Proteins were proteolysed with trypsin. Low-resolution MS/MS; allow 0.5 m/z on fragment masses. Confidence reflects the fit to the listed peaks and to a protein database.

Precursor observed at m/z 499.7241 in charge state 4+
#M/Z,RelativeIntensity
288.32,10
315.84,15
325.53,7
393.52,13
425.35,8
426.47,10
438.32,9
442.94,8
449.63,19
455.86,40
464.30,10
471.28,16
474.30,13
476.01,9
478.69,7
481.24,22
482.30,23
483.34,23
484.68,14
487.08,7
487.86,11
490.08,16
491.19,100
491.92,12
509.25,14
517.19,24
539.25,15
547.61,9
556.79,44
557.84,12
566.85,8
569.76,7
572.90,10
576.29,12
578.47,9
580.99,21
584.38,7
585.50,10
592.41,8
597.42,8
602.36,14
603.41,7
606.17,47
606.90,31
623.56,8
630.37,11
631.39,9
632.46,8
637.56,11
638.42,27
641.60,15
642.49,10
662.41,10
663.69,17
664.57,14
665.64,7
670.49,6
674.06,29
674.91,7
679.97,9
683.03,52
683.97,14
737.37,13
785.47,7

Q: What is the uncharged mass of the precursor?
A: Neutral mass: 1994.867 Da; formula: (m/z − 1.00728) × 4.

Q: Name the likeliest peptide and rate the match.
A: DHEMHAMMEVFEAYKK
ID confidence: almost certain, 99%
Other possibilities: none in contention

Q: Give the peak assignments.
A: 325.53 is b(5)++ | 438.32 is y(3) | 442.94 is y(7)++ | 491.19 is y(4)-H2O | 509.25 is y(4) | 556.79 is b(9)++ | 572.90 is y(9)++ | 606.17 is b(10)++ | 638.42 is y(5) or y(10)++ | 674.06 is y(11)++ | 679.97 is b(11)++ | 785.47 is y(6)

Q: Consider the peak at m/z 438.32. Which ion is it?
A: m/z 438.32 corresponds to y(3), i.e. the last 3 residues (YKK), charge 1+.